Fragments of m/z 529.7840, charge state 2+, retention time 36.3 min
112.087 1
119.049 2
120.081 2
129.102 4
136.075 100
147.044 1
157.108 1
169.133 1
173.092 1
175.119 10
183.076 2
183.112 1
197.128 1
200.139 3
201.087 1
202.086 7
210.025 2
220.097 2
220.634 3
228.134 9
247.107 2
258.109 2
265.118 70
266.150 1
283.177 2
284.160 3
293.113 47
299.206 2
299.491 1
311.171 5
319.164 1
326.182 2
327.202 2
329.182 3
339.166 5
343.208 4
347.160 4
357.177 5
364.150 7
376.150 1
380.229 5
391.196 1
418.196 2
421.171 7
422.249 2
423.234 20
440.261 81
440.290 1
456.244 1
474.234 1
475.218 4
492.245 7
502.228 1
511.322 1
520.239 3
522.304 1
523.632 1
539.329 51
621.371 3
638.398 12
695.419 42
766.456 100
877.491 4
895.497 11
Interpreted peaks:
175.119  y1
343.208  y3
440.261  y4
539.329  y5
638.398  y6
695.419  y7
766.456  y8
895.497  y9
293.113  b2
364.150  b3
421.171  b4
520.239  b5
157.108  y1-H2O
326.182  y3-NH3
422.249  y4-H2O
423.234  y4-NH3
522.304  y5-NH3
621.371  y6-NH3
877.491  y9-H2O
502.228  b5-H2O
265.118  a2
492.245  a5
169.133  internal VP-CO
173.092  internal EA-CO
183.076  internal EA-H2O
197.128  internal VP
201.087  internal EA
228.134  internal AGV
258.109  internal EAG
266.150  internal PPA
327.202  internal AGVV
357.177  internal EAGV
112.087  imm. R-NH3
136.075  imm. Y
Best hit: YEAGVVPPAR
Confidence in the match: secure
Formula: C48H75N13O14
Protein match: P24 oleosin isoform B (P29531)
Residues: 18-27
Organism: Glycine max
Measured neutral mass: 1057.553 Da

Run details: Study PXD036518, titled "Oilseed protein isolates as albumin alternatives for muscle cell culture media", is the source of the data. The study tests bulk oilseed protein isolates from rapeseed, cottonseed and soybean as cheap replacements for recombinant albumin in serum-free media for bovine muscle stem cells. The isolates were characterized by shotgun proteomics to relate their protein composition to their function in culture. Experimental condition: organism: Glycine max; material: soybean protein isolate; extract: alkaline extraction, acid precipitation, soluble at pH 7.2, ultrafiltration 3 kDa. Digested with trypsin. The measurements used Orbitrap Exploris 480 as the mass spectrometer and HCD for fragmentation.